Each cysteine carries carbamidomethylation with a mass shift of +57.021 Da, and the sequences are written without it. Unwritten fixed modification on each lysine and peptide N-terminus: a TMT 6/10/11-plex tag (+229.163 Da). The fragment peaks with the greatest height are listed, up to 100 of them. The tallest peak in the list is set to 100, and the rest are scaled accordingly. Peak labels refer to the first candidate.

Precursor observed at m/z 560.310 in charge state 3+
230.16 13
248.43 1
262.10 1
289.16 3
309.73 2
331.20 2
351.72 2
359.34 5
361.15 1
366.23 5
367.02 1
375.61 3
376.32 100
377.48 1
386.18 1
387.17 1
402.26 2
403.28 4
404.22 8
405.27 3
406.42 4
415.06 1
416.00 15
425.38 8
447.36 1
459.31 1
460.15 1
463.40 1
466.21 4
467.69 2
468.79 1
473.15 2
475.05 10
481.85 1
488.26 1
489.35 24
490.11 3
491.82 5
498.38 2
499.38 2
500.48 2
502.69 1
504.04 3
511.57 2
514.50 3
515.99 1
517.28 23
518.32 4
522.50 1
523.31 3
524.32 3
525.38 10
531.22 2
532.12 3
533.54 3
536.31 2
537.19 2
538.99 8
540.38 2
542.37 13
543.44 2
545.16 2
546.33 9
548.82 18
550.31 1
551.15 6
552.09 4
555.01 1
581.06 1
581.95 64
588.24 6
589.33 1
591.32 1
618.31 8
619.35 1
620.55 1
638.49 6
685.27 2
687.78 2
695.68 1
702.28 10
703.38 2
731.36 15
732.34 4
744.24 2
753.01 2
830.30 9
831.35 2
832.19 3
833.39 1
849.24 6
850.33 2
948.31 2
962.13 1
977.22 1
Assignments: y(2) at 289.16 | y(3) at 404.22 | y(4) at 517.28 | y(5) at 588.24 | y(6) at 702.28 | y(7) at 849.24 | y(7)++ at 425.38 | y(8) at 948.31 | y(8)++ at 475.05 | b(3) at 618.31 | b(4) at 731.36 | b(5) at 830.30 | b(6)++ at 489.35 | b(7)++ at 546.33 | b(8)++ at 581.95 | b(9)++ at 638.49 | b(5)++ or y(7)-H2O++ at 416.00 | y(3) isotope at 405.27 | y(4) isotope at 518.32 | y(5) isotope at 589.33 | b(3) isotope at 619.35 | y(6) isotope at 703.38 | b(4) isotope at 732.34 | y(7) isotope at 850.33
Match: QFILVM[Oxidation]NALDNR (near certain)
Modified residues: oxidation on M6
Formula: C71[13C]4H124N19[15N]O21S
Monoisotopic mass: 1677.9075 Da
Explained intensity: 45%
Bond coverage: 8 of 11
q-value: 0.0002
Organism: Homo sapiens
Measured neutral mass: 1677.908 Da

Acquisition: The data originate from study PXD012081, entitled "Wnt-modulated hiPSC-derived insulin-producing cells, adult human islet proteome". Sample: Homo sapiens. The sample: run type: fraction series; material: hiPSC-derived pancreatic endocrine cells and adult pancreatic islets (mixed in TMT pool); extract: basic pH reversed-phase peptide fraction. The sample was digested using trypsin. Mass spectrometer Orbitrap Fusion, fragmentation CID. MS2 resolution: low (0.5 m/z tolerance).